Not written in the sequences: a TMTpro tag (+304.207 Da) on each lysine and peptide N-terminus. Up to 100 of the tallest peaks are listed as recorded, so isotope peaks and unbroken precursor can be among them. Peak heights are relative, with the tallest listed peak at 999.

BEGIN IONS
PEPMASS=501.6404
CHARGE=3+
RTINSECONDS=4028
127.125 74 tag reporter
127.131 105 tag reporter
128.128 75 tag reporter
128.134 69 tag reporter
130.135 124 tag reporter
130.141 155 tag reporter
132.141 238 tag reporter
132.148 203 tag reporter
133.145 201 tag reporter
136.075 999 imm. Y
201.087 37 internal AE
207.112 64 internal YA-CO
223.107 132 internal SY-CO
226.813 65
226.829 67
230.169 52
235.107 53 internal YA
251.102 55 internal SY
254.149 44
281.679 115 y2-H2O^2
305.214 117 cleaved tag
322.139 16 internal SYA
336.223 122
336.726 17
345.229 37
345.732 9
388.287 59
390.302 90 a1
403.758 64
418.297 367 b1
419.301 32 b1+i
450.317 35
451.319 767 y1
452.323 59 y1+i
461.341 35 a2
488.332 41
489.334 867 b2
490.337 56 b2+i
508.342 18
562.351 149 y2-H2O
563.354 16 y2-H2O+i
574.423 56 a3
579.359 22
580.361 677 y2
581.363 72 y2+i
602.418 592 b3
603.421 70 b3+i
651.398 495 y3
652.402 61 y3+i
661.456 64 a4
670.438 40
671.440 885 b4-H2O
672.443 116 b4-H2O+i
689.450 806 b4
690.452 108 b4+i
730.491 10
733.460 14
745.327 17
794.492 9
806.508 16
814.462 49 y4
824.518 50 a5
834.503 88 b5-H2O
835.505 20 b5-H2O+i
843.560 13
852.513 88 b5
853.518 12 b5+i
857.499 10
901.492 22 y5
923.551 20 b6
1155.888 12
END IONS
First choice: LALSYAEK
Certainty: secure
Alternatives: none found
Modified residues: only the fixed ones | Molecular formula: C57[13C]14H117N11[15N]4O19 | Monoisotopic mass: 1501.9001 Da | Precursor mass error: -0.5 ppm | Cleavages seen: 7 of 7 | Protein: Universal stress protein (Bd3193, Q6MIG5) | Position in protein: 56-63 | Precursor neutral mass: 1501.899 Da

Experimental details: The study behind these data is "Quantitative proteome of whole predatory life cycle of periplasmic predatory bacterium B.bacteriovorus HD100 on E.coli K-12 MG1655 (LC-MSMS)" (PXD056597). Derived from Bdellovibrio bacteriovorus HD100. Experimental condition: strain: HD100 and K-12 MG1655; material: cell pellet; genotype: wild type; medium: Ca/HEPES buffer. Enzymatic digestion was performed using trypsin. Instrument for these spectra: Orbitrap Fusion Lumos.